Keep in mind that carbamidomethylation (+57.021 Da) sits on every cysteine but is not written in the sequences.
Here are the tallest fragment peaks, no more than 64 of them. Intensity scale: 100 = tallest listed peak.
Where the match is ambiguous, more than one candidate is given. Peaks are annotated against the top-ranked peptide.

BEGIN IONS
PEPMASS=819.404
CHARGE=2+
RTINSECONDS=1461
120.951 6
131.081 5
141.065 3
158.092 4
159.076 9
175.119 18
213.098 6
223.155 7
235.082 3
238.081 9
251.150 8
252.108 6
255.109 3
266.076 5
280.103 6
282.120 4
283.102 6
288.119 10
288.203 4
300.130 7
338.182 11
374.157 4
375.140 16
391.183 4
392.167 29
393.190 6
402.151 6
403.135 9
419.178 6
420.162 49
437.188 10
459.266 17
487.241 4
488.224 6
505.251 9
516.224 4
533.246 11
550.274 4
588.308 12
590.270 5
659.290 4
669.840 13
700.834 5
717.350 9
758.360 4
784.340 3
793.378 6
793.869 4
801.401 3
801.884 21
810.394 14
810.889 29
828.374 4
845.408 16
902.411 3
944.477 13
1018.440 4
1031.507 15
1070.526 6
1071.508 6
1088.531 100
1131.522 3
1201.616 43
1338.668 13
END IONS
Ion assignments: none
Peptide call: no reliable match
Measured neutral mass: 1636.793 Da

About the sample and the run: Organism of origin: Escherichia coli. Proteins were subjected to digestion with trypsin. The mass spectrometer used was Q Exactive, with HCD as the fragmentation method.